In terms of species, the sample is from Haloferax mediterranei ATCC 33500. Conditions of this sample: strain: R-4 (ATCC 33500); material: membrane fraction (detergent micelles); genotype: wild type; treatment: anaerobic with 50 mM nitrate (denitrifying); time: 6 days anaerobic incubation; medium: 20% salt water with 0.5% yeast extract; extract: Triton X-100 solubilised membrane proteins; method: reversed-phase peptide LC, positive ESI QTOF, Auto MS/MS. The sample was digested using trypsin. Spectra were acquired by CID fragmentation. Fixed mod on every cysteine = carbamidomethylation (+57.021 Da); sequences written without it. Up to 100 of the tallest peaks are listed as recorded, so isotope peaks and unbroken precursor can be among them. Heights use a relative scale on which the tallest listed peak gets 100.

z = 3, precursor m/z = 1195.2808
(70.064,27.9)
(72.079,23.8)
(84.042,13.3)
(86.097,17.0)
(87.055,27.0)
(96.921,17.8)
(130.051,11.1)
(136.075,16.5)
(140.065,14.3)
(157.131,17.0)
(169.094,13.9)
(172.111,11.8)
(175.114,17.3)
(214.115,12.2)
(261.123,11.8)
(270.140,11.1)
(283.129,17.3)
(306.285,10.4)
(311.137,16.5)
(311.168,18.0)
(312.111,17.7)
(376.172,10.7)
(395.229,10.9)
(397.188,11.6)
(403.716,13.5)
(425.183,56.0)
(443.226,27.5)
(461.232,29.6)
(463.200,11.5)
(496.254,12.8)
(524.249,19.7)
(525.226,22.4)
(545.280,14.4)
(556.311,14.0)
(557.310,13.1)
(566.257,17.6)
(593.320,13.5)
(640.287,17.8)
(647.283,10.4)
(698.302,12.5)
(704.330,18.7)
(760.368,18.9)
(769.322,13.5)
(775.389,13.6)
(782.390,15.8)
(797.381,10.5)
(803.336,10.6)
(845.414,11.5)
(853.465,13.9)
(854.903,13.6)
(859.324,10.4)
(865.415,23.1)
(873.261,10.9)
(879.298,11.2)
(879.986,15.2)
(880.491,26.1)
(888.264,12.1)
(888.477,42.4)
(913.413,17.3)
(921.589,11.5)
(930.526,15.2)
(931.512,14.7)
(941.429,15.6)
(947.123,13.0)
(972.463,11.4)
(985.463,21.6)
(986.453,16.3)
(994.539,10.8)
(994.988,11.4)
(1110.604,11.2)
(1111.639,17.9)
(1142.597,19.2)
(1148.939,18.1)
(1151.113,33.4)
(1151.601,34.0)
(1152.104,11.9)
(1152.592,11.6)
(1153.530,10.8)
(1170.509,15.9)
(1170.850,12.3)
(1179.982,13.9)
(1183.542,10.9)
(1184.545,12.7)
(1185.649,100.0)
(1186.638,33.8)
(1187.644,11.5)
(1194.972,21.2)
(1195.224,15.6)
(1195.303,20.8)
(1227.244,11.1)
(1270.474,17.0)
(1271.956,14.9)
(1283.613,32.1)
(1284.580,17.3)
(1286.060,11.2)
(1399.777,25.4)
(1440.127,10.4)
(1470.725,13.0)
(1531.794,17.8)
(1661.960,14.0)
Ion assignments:
- y(7), 775.39
- y(8), 888.48
- y(11), 1185.65
- y(11)(2+), 593.32
- y(13), 1399.78
- y(16)(2+), 879.99
- y(17)(2+), 930.53
- y(18)(2+), 994.54
- y(21)(2+), 1151.11
- b(2), 311.14
- b(3), 425.18
- b(4), 524.25
- b(7), 865.42
- b(10), 1170.51
- b(11), 1283.61
- y(21)-NH3(2+), 1142.60
- a(3), 397.19
- a(4), 496.25
- int. NVP, 311.17
- imm. P, 70.06
- imm. V, 72.08
- imm. L/I, 86.10
- imm. N, 87.06
- imm. Y, 136.08
- y(16)(2+) isotope, 880.49
Suggested sequence: FYNVPMLSSMIPDTQTPYVTLPTVIAEELGTR
Conf.: 90%
Bonds covered: 13 of 31
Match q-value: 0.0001
Protein: Flavin-dependent dehydrogenase (ydiS, I3R859)
Protein positions: 414-445
Neutral mass: 3582.821 Da